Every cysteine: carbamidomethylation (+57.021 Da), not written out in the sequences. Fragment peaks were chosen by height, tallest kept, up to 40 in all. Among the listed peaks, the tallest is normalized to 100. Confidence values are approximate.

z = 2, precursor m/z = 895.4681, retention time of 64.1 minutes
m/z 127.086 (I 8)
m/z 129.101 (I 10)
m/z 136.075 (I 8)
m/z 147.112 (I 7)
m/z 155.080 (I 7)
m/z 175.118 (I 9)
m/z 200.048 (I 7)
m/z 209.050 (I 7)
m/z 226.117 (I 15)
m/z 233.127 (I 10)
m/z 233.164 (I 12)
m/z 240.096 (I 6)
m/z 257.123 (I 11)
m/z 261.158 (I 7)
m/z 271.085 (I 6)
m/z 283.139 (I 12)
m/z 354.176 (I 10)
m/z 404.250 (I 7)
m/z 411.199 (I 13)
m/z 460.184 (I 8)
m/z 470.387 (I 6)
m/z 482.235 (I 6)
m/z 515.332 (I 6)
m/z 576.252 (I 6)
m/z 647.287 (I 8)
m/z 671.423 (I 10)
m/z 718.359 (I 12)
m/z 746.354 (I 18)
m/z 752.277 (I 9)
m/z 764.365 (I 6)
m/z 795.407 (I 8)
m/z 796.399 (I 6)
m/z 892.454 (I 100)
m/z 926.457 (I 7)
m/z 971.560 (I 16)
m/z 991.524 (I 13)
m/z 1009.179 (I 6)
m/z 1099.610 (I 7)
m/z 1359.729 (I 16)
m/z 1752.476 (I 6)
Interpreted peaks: 147.112 [y1], 404.250 [y4], 795.407 [y7], 892.454 [y8], 991.524 [y9], 261.158 [b2], 129.101 [y1-18], 233.164 [a2], 283.139 [int. GPQ], 354.176 [int. PQQ], 411.199 [int. GPQQ], 482.235 [int. PQQQ], 647.287 [int. PPMYSA], 136.075 [imm(Y)]
Interpretation: FLGPQQQVPPMYSAVK (90%)
Modified residues: none
Monoisotopic mass: 1788.9233 Da
Error: -0.9 ppm
Explained intensity: 49%
Backbone bonds with an ion: 6 of 15
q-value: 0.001
Protein: tRNA pseudouridine synthase B (truB, A0A0K2GIZ8)
Residues: 126-141
Residues whose order the peaks leave open: F1-L2, G3-Q7, P10-Y12, S13-V15

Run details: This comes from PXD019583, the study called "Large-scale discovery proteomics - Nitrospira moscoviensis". Sample species: Nitrospira moscoviensis. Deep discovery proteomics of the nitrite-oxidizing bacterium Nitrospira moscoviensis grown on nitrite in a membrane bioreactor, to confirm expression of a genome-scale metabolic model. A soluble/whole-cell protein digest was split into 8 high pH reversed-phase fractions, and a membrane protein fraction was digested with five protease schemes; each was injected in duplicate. Recorded for this sample: run type: fraction series; strain: M-1; genome: NZ_CP011801.1; material: cells; medium: NOB mineral salts medium with nitrite; setting: membrane bioreactor, steady state; extract: soluble protein fraction, high pH reversed-phase fractionated; fraction: high pH fraction 6. Protease: trypsin. The mass spectrometer was Q Exactive.